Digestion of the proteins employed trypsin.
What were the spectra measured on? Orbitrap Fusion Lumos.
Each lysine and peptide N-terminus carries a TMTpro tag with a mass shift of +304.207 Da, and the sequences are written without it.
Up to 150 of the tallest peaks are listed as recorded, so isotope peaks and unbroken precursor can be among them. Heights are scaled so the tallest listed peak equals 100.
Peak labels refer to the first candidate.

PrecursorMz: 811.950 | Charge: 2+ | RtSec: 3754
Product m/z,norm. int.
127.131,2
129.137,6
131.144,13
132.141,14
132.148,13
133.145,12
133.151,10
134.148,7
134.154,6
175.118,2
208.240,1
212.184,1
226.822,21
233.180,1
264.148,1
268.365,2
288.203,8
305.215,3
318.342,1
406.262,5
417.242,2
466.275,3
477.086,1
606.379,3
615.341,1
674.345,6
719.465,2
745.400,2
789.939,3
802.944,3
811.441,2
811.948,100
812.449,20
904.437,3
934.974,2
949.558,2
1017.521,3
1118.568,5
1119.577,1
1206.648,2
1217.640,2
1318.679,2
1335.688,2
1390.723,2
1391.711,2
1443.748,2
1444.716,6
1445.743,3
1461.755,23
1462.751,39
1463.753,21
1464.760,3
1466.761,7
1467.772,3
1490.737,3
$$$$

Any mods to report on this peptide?
None to report.

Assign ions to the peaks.
127.131 reporter
129.137 reporter
131.144 reporter
132.141 reporter
132.148 reporter
133.145 reporter
133.151 reporter
134.148 reporter
134.154 reporter
175.118 y1
288.203 y2
305.215 whole tag
406.262 b1
417.242 y3
606.379 b3
674.345 y6
719.465 b4
802.944 p-H2O²⁺
811.948 p²⁺
812.449 p²⁺+i
904.437 y8
949.558 b6
1017.521 y9
1118.568 y10
1119.577 y10+i
1206.648 b9
1217.640 y11
1335.688 b10

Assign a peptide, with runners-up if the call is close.
TVTLTEAGEELR
Assignment confidence: very strong, 99%
Not ruled out: none